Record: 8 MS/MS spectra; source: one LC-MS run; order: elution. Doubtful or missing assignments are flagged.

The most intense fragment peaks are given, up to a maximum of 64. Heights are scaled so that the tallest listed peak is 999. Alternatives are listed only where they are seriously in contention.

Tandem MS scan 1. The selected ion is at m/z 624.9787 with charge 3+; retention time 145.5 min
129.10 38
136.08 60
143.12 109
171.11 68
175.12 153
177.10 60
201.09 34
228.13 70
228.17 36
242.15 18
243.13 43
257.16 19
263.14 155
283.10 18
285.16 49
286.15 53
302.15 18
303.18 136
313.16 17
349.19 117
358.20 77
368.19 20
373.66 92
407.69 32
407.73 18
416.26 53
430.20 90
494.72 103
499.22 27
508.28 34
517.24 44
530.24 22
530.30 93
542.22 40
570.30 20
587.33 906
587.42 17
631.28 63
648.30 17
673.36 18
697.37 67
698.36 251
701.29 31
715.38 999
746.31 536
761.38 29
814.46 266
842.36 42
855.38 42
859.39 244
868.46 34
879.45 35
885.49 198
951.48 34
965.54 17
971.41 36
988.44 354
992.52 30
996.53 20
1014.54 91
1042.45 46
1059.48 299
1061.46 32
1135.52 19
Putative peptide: (+57.02)-FPSQNDLEAVQGNIQR (0.65) / anything else (0.35)
Fragment ions:
129.10 38 ?
136.08 60 ?
143.12 109 int(AV-CO)
171.11 68 int(AV)
175.12 153 y1
177.10 60 a1
201.09 34 int(EA)
228.13 70 int(VQ)
228.17 36 ?
242.15 18 int(IQ)
243.13 43 int(LE)
257.16 19 ?
263.14 155 ?
283.10 18 ?
285.16 49 int(VQG)
286.15 53 y2-NH3
302.15 18 b2
303.18 136 y2
313.16 17 ?
349.19 117 ?
358.20 77 y6++
368.19 20 ?
373.66 92 ?
407.69 32 ?
407.73 18 y7++
416.26 53 y3
430.20 90 ?
494.72 103 ?
499.22 27 b4-H2O
508.28 34 ?
517.24 44 b4
530.24 22 ?
530.30 93 y4
542.22 40 int(PSQND)
570.30 20 y5-NH3
587.33 906 y5
587.42 17 ?
631.28 63 b5
648.30 17 ?
673.36 18 ?
697.37 67 ?
698.36 251 y6-NH3
701.29 31 ?
715.38 999 y6
746.31 536 b6
761.38 29 ?
814.46 266 y7
842.36 42 b7-NH3
855.38 42 ?
859.39 244 b7
868.46 34 y8-NH3
879.45 35 ?
885.49 198 y8
951.48 34 ?
965.54 17 ?
971.41 36 b8-NH3
988.44 354 b8
992.52 30 ?
996.53 20 y9-H2O
1014.54 91 y9
1042.45 46 b9-NH3
1059.48 299 b9
1061.46 32 ?
1135.52 19 ?

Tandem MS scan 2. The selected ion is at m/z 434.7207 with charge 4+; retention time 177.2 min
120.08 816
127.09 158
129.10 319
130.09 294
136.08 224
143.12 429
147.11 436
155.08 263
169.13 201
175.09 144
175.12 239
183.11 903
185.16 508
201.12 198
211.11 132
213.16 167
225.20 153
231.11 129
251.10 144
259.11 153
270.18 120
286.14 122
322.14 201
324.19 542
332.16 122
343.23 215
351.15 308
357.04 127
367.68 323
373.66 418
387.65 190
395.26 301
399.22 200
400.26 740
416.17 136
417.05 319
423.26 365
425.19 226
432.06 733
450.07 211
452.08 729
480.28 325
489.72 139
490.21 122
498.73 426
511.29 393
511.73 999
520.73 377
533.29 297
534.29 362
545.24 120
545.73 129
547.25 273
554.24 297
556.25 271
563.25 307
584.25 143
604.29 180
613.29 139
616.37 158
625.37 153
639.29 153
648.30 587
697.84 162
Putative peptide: EVLVGIEFDAPQGPVK plus a calcium ion in place of two protons (+37.947 Da), site not determined (0.90)
Fragment ions:
120.08 816 immonium F
127.09 158 ?
129.10 319 y1-H2O
130.09 294 y1-NH3
136.08 224 ?
143.12 429 ?
147.11 436 y1
155.08 263 ?
169.13 201 ?
175.09 144 ?
175.12 239 ?
183.11 903 ?
185.16 508 ?
201.12 198 a2
211.11 132 b2-H2O
213.16 167 ?
225.20 153 ?
231.11 129 ?
251.10 144 ?
259.11 153 ?
270.18 120 int(LVG)
286.14 122 ?
322.14 201 ?
324.19 542 b3-H2O
332.16 122 ?
343.23 215 y3
351.15 308 ?
357.04 127 ?
367.68 323 ?
373.66 418 ?
387.65 190 ?
395.26 301 ?
399.22 200 int(VGIE)
400.26 740 y4
416.17 136 ?
417.05 319 ?
423.26 365 b4-H2O
425.19 226 y8++
432.06 733 ?
450.07 211 ?
452.08 729 ?
480.28 325 b5-H2O
489.72 139 y9-H2O++
490.21 122 ?
498.73 426 y9++
511.29 393 y5-NH3
511.73 999 ?
520.73 377 ?
533.29 297 ?
534.29 362 ?
545.24 120 ?
545.73 129 ?
547.25 273 ?
554.24 297 y10-H2O++
556.25 271 ?
563.25 307 y10++
584.25 143 ?
604.29 180 ?
613.29 139 ?
616.37 158 ?
625.37 153 y6
639.29 153 y12-H2O++
648.30 587 y12++
697.84 162 y13++

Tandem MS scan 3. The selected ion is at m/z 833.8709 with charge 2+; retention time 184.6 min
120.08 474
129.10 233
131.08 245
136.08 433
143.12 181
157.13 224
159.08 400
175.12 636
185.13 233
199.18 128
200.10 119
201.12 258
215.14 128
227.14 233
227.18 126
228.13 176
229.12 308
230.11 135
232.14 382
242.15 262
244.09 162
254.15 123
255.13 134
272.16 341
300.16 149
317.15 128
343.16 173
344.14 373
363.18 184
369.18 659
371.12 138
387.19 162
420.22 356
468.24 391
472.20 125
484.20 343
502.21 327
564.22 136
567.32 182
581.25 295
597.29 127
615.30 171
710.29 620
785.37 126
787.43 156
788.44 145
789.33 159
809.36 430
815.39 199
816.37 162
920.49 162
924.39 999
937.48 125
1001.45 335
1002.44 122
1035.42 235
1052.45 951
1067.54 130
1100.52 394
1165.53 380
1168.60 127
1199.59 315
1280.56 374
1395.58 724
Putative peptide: SAIDDLQDVEW(+31.99)MGR (0.85) / anything else (0.15)
Fragment ions:
120.08 474 ?
129.10 233 ?
131.08 245 a2
136.08 433 ?
143.12 181 ?
157.13 224 int(AI-CO)
159.08 400 b2
175.12 636 y1
185.13 233 int(AI)
199.18 128 ?
200.10 119 ?
201.12 258 int(ID-CO)
215.14 128 ?
227.14 233 ?
227.18 126 ?
228.13 176 ?
229.12 308 int(ID)
230.11 135 ?
232.14 382 y2
242.15 262 int(LQ)
244.09 162 int(QD)
254.15 123 b3-H2O
255.13 134 ?
272.16 341 b3
300.16 149 int(AID)
317.15 128 ?
343.16 173 int(QDV)
344.14 373 int(IDD)
363.18 184 y3
369.18 659 b4-H2O
371.12 138 ?
387.19 162 b4
420.22 356 ?
468.24 391 ?
472.20 125 int(DDLQ)
484.20 343 b5-H2O
502.21 327 b5
564.22 136 y4-NH3
567.32 182 ?
581.25 295 y4
597.29 127 b6-H2O
615.30 171 b6
710.29 620 y5
785.37 126 ?
787.43 156 ?
788.44 145 ?
789.33 159 ?
809.36 430 y6
815.39 199 ?
816.37 162 ?
920.49 162 ?
924.39 999 y7
937.48 125 ?
1001.45 335 ?
1002.44 122 ?
1035.42 235 y8-NH3
1052.45 951 y8
1067.54 130 ?
1100.52 394 ?
1165.53 380 y9
1168.60 127 ?
1199.59 315 ?
1280.56 374 y10
1395.58 724 y11

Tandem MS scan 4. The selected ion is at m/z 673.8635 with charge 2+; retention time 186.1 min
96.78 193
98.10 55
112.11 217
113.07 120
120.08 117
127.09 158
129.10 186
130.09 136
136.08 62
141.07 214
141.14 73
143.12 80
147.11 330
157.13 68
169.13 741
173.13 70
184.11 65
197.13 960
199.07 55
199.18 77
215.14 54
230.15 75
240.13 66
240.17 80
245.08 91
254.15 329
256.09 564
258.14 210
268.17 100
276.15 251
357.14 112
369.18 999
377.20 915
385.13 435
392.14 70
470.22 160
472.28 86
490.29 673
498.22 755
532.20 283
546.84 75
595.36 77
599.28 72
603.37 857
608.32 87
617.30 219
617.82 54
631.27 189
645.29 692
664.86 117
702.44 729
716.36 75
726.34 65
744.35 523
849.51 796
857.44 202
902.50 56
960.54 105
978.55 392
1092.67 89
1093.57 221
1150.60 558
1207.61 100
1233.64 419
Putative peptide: (+26.02)-LGGDEFVLLTEK (0.90)
Fragment ions:
96.78 193 ?
98.10 55 ?
112.11 217 a1
113.07 120 ?
120.08 117 immonium F
127.09 158 ?
129.10 186 y1-H2O
130.09 136 y1-NH3
136.08 62 ?
141.07 214 ?
141.14 73 ?
143.12 80 ?
147.11 330 y1
157.13 68 ?
169.13 741 a2
173.13 70 ?
184.11 65 ?
197.13 960 b2
199.07 55 ?
199.18 77 ?
215.14 54 int(LT)
230.15 75 ?
240.13 66 ?
240.17 80 ?
245.08 91 int(DE)
254.15 329 b3
256.09 564 ?
258.14 210 y2-H2O
268.17 100 ?
276.15 251 y2
357.14 112 ?
369.18 999 b4
377.20 915 y3
385.13 435 ?
392.14 70 int(DEF)
470.22 160 a5
472.28 86 y4-H2O
490.29 673 y4
498.22 755 b5
532.20 283 ?
546.84 75 ?
595.36 77 ?
599.28 72 ?
603.37 857 y5
608.32 87 ?
617.30 219 ?
617.82 54 ?
631.27 189 ?
645.29 692 b6
664.86 117 p-H2O++
702.44 729 y6
716.36 75 a7
726.34 65 b7-H2O
744.35 523 b7
849.51 796 y7
857.44 202 b8
902.50 56 ?
960.54 105 y8-H2O
978.55 392 y8
1092.67 89 ?
1093.57 221 y9
1150.60 558 y10
1207.61 100 y11
1233.64 419 ?

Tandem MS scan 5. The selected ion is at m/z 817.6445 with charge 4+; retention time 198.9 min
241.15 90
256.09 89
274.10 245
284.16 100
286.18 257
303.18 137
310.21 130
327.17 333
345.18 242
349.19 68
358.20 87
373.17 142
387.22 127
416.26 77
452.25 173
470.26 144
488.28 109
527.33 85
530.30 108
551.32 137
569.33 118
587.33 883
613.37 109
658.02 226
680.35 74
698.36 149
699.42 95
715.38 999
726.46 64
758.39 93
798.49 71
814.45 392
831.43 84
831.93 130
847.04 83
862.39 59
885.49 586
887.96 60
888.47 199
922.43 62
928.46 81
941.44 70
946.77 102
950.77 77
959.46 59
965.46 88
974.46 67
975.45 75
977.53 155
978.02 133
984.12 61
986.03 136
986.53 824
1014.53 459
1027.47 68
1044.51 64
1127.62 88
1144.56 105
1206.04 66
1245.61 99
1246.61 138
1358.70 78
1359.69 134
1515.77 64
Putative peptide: SVVTTVVTAADAAGRFPSQNDLEAVQGNIQR with an iron(III) ion in place of three protons (+52.911 Da); the site is not settled (0.40) / anything else (0.60)
Fragment ions:
241.15 90 ?
256.09 89 ?
274.10 245 ?
284.16 100 ?
286.18 257 b3
303.18 137 y2
310.21 130 ?
327.17 333 ?
345.18 242 ?
349.19 68 ?
358.20 87 y6++
373.17 142 ?
387.22 127 b4
416.26 77 y3
452.25 173 ?
470.26 144 b5-H2O
488.28 109 ?
527.33 85 ?
530.30 108 y4
551.32 137 ?
569.33 118 b6-H2O
587.33 883 y5
613.37 109 ?
658.02 226 ?
680.35 74 ?
698.36 149 y6-NH3
699.42 95 ?
715.38 999 y6
726.46 64 ?
758.39 93 ?
798.49 71 ?
814.45 392 y7
831.43 84 ?
831.93 130 ?
847.04 83 ?
862.39 59 ?
885.49 586 y8
887.96 60 ?
888.47 199 ?
922.43 62 ?
928.46 81 ?
941.44 70 ?
946.77 102 ?
950.77 77 ?
959.46 59 ?
965.46 88 ?
974.46 67 ?
975.45 75 ?
977.53 155 ?
978.02 133 ?
984.12 61 ?
986.03 136 ?
986.53 824 ?
1014.53 459 y9
1027.47 68 ?
1044.51 64 ?
1127.62 88 y10
1144.56 105 ?
1206.04 66 ?
1245.61 99 ?
1246.61 138 ?
1358.70 78 ?
1359.69 134 ?
1515.77 64 ?

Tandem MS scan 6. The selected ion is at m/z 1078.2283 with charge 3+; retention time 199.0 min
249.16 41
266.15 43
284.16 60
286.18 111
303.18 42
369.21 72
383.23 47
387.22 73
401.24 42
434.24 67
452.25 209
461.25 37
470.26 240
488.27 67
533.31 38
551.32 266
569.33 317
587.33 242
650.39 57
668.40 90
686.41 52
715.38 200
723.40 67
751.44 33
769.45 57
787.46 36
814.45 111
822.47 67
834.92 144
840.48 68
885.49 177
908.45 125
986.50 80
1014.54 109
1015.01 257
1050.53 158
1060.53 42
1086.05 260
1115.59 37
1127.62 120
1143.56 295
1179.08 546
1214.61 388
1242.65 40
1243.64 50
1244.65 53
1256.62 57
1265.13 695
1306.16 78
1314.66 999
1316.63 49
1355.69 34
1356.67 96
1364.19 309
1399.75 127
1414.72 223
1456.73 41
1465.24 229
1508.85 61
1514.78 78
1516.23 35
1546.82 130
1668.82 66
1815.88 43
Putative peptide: SVVTTVVTAADAAGRFLSQNDLEAVQGNIQR via the M+2 peak (0.45) / SVVTTVVTAADAAGRFLSQ(+0.98)NDLEAVQGNIQR via the M+1 peak (0.35) / SVVTTVVTAADAAGRFLSQN(+0.98)DLEAVQGNIQR via the M+1 peak (0.15)
The extra dalton could be deamidation or an isotope peak.
Fragment ions (first sequence):
249.16 41 ?
266.15 43 ?
284.16 60 ?
286.18 111 b3
303.18 42 y2
369.21 72 b4-H2O
383.23 47 ?
387.22 73 b4
401.24 42 int(VVTT)
434.24 67 ?
452.25 209 ?
461.25 37 ?
470.26 240 b5-H2O
488.27 67 b5
533.31 38 ?
551.32 266 ?
569.33 317 b6-H2O
587.33 242 b6
650.39 57 ?
668.40 90 b7-H2O
686.41 52 b7
715.38 200 y6
723.40 67 ?
751.44 33 ?
769.45 57 b8-H2O
787.46 36 b8
814.45 111 y7
822.47 67 ?
834.92 144 ?
840.48 68 b9-H2O
885.49 177 y8
908.45 125 ?
986.50 80 b20-NH3++
1014.54 109 y9
1015.01 257 ?
1050.53 158 ?
1060.53 42 ?
1086.05 260 ?
1115.59 37 b12
1127.62 120 y10
1143.56 295 ?
1179.08 546 ?
1214.61 388 ?
1242.65 40 y11
1243.64 50 b14
1244.65 53 b14 isotope
1256.62 57 ?
1265.13 695 ?
1306.16 78 ?
1314.66 999 ?
1316.63 49 ?
1355.69 34 ?
1356.67 96 y12
1364.19 309 ?
1399.75 127 b15
1414.72 223 ?
1456.73 41 ?
1465.24 229 ?
1508.85 61 ?
1514.78 78 ?
1516.23 35 ?
1546.82 130 b16
1668.82 66 ?
1815.88 43 ?

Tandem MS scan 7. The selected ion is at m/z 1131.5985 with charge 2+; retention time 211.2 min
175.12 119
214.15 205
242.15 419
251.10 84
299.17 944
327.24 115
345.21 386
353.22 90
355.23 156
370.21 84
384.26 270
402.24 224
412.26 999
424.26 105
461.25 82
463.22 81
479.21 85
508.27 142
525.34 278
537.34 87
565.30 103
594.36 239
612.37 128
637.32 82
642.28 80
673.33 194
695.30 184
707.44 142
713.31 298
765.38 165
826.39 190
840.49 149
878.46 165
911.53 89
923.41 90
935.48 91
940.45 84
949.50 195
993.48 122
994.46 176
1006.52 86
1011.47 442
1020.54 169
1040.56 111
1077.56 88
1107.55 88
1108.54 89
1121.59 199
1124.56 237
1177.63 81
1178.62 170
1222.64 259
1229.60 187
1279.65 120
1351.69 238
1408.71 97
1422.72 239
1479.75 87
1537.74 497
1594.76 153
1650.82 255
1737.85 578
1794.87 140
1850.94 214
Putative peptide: (+57.02)-LAGLLSLDAETTAALQEYPTK (0.70) / anything else (0.30)
Fragment ions:
175.12 119 ?
214.15 205 a2
242.15 419 b2
251.10 84 ?
299.17 944 b3
327.24 115 ?
345.21 386 y3
353.22 90 ?
355.23 156 int(AGLL)
370.21 84 ?
384.26 270 a4
402.24 224 ?
412.26 999 b4
424.26 105 ?
461.25 82 ?
463.22 81 ?
479.21 85 ?
508.27 142 y4
525.34 278 b5
537.34 87 ?
565.30 103 ?
594.36 239 b6-H2O
612.37 128 b6
637.32 82 y5
642.28 80 ?
673.33 194 ?
695.30 184 ?
707.44 142 b7-H2O
713.31 298 ?
765.38 165 y6
826.39 190 ?
840.49 149 b8
878.46 165 y7
911.53 89 b9
923.41 90 ?
935.48 91 ?
940.45 84 ?
949.50 195 y8
993.48 122 ?
994.46 176 ?
1006.52 86 ?
1011.47 442 ?
1020.54 169 y9
1040.56 111 b10
1077.56 88 ?
1107.55 88 ?
1108.54 89 ?
1121.59 199 y10
1124.56 237 ?
1177.63 81 ?
1178.62 170 ?
1222.64 259 y11
1229.60 187 ?
1279.65 120 ?
1351.69 238 y12
1408.71 97 ?
1422.72 239 y13
1479.75 87 ?
1537.74 497 y14
1594.76 153 ?
1650.82 255 y15
1737.85 578 y16
1794.87 140 ?
1850.94 214 y17

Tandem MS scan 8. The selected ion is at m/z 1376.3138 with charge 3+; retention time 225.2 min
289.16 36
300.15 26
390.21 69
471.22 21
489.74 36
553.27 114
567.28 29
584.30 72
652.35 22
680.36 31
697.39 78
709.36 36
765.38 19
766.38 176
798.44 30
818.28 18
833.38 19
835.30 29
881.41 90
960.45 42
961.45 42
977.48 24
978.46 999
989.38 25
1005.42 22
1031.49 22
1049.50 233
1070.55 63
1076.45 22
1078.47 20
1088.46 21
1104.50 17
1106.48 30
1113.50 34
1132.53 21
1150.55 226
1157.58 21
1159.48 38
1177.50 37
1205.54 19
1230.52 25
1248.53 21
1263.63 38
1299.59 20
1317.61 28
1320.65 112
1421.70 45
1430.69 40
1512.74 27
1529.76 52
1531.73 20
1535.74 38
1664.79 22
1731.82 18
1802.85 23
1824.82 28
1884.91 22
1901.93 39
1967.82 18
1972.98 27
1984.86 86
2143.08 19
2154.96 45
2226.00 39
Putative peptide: LDAVNAITSNASC(+57.02)IVSDAVAGIC(+57.02)C(+57.02)ENTGLTAPN(+0.98)GGVYTNR (0.99)
Fragment ions:
289.16 36 y2
300.15 26 b3
390.21 69 y3
471.22 21 ?
489.74 36 y9++
553.27 114 y4
567.28 29 b6-NH3
584.30 72 b6
652.35 22 ?
680.36 31 b7-NH3
697.39 78 b7
709.36 36 y6
765.38 19 ?
766.38 176 y7
798.44 30 b8
818.28 18 ?
833.38 19 ?
835.30 29 ?
881.41 90 y8
960.45 42 y9-H2O
961.45 42 y9-NH3
977.48 24 ?
978.46 999 y9
989.38 25 ?
1005.42 22 ?
1031.49 22 y10-H2O
1049.50 233 y10
1070.55 63 b11
1076.45 22 ?
1078.47 20 ?
1088.46 21 ?
1104.50 17 y21-H2O++
1106.48 30 ?
1113.50 34 y21++
1132.53 21 y11-H2O
1150.55 226 y11
1157.58 21 b12
1159.48 38 ?
1177.50 37 ?
1205.54 19 ?
1230.52 25 ?
1248.53 21 ?
1263.63 38 y12
1299.59 20 y25++
1317.61 28 b13
1320.65 112 y13
1421.70 45 y14
1430.69 40 b14
1512.74 27 b15-NH3
1529.76 52 b15
1531.73 20 ?
1535.74 38 y15
1664.79 22 y16
1731.82 18 b17
1802.85 23 b18
1824.82 28 y17
1884.91 22 b19-NH3
1901.93 39 b19
1967.82 18 y18-NH3
1972.98 27 b20
1984.86 86 y18
2143.08 19 b22
2154.96 45 y20
2226.00 39 y21

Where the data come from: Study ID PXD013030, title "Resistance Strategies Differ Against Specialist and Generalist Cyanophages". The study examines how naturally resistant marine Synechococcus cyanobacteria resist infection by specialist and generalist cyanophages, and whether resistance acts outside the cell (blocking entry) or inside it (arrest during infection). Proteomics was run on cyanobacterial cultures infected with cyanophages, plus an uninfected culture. Recorded for this sample: organism: Synechococcus; treatment: cyanophage infection. Enzyme used for proteolysis: trypsin. These are HCD spectra acquired on Q Exactive.